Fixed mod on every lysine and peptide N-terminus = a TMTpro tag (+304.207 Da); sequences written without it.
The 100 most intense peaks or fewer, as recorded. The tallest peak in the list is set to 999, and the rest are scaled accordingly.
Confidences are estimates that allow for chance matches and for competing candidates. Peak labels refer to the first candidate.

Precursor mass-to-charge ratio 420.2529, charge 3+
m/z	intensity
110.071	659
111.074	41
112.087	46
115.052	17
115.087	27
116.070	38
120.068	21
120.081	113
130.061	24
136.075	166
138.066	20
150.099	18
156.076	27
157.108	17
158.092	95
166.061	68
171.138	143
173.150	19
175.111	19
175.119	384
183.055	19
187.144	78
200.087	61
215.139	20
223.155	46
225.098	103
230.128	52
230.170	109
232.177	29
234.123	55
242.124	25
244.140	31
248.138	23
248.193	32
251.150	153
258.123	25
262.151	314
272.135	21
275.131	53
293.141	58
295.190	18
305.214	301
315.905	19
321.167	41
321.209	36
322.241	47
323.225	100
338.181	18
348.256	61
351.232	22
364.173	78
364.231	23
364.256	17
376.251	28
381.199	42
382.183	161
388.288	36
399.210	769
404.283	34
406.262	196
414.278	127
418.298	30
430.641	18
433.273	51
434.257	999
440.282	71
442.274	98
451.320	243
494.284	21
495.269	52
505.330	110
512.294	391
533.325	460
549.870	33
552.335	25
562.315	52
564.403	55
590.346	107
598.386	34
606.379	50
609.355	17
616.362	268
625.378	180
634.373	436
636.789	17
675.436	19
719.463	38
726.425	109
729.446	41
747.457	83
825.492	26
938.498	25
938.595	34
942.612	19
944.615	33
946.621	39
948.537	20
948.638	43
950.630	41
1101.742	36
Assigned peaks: immonium H (110.071) | immonium H M+1 (111.074) | immonium R-NH3 (112.087) | y(1)-H2O (157.108) | y(1)-NH3 (158.092) | y(1) (175.119) | internal-TL-CO (187.144) | internal-TL (215.139) | internal-IH-CO (223.155) | internal-HS (225.098) | y(2)-H2O (244.140) | y(4)-NH3++ (248.138) | internal-IH (251.150) | y(2) (262.151) | intact tag (305.214) | internal-IHS (338.181) | internal-LIH (364.231) | y(3)-H2O (381.199) | y(3)-NH3 (382.183) | y(3) (399.210) | a(1) (406.262) | b(1) (434.257) | y(4)-H2O (494.284) | y(4)-NH3 (495.269) | a(2) (505.330) | y(4) (512.294) | b(2) (533.325) | a(3) (606.379) | b(3)-H2O (616.362) | y(5) (625.378) | b(3) (634.373) | a(4) (719.463) | y(6) (726.425) | b(4)-H2O (729.446) | b(4) (747.457) | y(7) (825.492)
Possible identities: {"EVTLIHSR": "secure, 99%"}
PTMs: only the fixed ones
Theoretical neutral mass: 1257.7366 Da
Error: +0.2 ppm
Cleavages seen: 7 of 7
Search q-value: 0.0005
Precursor neutral mass: 1257.737 Da
Order not fixed by the main ion series: none

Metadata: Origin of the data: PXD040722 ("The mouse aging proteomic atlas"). Sample origin: Mus musculus. Sample conditions: strain: C57BL/6J; genotype: wild type; mixed in run: ages 6, 15, 24 and 30 months. Digestion: trypsin. What were the spectra measured on? Orbitrap Fusion Lumos.